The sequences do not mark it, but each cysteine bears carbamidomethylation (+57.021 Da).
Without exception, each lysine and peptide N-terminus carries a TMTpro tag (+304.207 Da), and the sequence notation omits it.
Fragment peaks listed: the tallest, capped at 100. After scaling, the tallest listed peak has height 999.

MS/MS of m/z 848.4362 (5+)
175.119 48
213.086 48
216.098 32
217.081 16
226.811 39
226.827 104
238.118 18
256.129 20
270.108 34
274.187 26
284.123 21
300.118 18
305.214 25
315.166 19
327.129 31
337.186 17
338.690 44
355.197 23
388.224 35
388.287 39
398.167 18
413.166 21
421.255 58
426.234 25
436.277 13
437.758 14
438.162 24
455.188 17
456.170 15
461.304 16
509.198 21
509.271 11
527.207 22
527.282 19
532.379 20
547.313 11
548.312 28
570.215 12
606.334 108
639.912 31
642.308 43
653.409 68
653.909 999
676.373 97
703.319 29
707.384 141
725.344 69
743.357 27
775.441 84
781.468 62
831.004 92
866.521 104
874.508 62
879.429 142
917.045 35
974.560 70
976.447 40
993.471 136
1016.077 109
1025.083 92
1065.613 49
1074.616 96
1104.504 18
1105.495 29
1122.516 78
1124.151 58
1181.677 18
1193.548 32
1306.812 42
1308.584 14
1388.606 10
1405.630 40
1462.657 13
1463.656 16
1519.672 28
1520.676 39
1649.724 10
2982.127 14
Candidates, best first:
* GWQVVKPGTVATDTVVNTGAEGGPDAENGDTGQFVR, confident
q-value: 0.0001
Neutral mass: 4237.145 Da
Ion assignments: 175.119: y1, 213.086: internal PD, 216.098: internal NT, 217.081: internal TD, 238.118: internal PGT-H2O, 256.129: internal PGT, 270.108: internal GPD, 274.187: y2, 284.123: internal PDA, 305.214: cleaved tag, 315.166: internal VNT, 327.129: internal GGPD, 355.197: internal PGTV, 413.166: internal PDAE, 421.255: y3, 426.234: internal PGTVA, 527.207: internal PDAEN, 527.282: internal PGTVAT, 532.379: internal VK, 548.312: b2, 606.334: y5, 653.909: b6^2+, 676.373: b3, 703.319: y13^2+, 707.384: y6, 775.441: b4, 781.468: b9^2+, 831.004: b10^2+, 866.521: b11^2+, 874.508: b5, 879.429: y8, 917.045: b12^2+, 974.560: b13^2+, 976.447: y9-NH3, 993.471: y9, 1016.077: b14-H2O^2+, 1025.083: b14^2+, 1065.613: b15-H2O^2+, 1074.616: b15^2+, 1104.504: y10-H2O, 1105.495: y10-NH3, 1122.516: y10, 1124.151: b16^2+, 1193.548: y11, 1306.812: b6, 1308.584: y12, 1388.606: y13-NH3, 1405.630: y13, 1462.657: y14, 1463.656: y14 13C, 1519.672: y15, 1520.676: y15 13C

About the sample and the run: The peptides come from proteins digested with trypsin. MS instrument: Orbitrap Fusion Lumos.